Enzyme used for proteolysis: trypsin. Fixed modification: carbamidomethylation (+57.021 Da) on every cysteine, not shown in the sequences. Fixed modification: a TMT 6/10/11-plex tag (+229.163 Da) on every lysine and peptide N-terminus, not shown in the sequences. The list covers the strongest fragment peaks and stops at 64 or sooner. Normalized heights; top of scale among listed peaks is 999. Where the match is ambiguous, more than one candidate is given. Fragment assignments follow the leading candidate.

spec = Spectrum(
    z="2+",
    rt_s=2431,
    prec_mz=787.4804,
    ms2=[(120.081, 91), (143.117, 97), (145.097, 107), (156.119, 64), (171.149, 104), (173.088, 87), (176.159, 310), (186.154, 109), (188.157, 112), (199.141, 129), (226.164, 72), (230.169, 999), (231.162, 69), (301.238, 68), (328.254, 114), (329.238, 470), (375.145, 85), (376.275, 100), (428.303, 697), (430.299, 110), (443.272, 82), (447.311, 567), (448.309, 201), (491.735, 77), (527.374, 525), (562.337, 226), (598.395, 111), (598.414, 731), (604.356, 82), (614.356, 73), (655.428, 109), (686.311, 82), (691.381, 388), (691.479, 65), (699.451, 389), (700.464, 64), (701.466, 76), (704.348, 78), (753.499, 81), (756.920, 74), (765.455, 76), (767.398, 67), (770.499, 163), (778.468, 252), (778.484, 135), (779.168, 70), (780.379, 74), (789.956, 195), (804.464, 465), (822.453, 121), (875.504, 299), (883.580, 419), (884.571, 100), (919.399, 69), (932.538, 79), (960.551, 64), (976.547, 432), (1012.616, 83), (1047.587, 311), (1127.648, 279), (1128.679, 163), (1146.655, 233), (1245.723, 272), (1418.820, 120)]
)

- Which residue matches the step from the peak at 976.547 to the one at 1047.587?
  gap=71.040; residue=alanine (A); residue mass=71.037

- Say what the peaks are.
  230.17 [whole tag] | 329.24 [b(1)] | 376.28 [y(1)] | 428.30 [b(2)] | 447.31 [y(2)] | 527.37 [b(3)] | 562.34 [y(3)] | 598.41 [b(4)] | 614.36 [y(10)-H2O++] | 691.38 [y(4)] | 699.45 [b(5)] | 770.50 [b(6)] | 778.48 [p-H2O++] | 804.46 [y(5)] | 875.50 [y(6)] | 883.58 [b(7)] | 976.55 [y(7)] | 1012.62 [b(8)] | 1047.59 [y(8)] | 1127.65 [b(9)] | 1146.66 [y(9)] | 1245.72 [y(10)]

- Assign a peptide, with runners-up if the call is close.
  VVVATALEDAK
Confidence in the match: very strong

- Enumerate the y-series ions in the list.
  y1, y2, y3, y4, y5, y6, y7, y8, y9 and y10.

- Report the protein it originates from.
  Ribosome production factor 2 homolog (HaLaN_15038, A0A699Z9I0, Haematococcus lacustris), residues 163 to 173.